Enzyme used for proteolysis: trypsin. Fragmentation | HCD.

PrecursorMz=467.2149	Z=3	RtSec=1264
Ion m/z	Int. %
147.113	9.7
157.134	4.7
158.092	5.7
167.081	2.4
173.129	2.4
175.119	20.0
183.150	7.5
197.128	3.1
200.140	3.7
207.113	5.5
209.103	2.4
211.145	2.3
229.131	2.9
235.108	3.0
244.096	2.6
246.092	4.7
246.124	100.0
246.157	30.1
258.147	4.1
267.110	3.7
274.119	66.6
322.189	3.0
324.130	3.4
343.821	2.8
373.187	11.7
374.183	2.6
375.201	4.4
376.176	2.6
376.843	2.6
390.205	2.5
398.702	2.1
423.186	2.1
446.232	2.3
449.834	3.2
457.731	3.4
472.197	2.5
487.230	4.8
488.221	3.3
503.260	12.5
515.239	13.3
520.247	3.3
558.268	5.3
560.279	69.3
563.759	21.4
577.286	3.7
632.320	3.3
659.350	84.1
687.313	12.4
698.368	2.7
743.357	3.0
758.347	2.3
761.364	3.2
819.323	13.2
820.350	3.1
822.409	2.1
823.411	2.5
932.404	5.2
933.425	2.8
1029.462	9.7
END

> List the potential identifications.
IC[Carbamidomethyl]PPIC[Carbamidomethyl]SHMER
Confidence in the match: very high
Could also be: none close

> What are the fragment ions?
- 158.092: y1-NH3
- 175.119: y1
- 183.150: internal-PI-CO
- 211.145: internal-PI
- 246.124: a2
- 274.119: b2
- 376.176: y9³⁺
- 515.239: y8²⁺
- 563.759: y9²⁺
- 819.323: y6
- 932.404: y7
- 1029.462: y8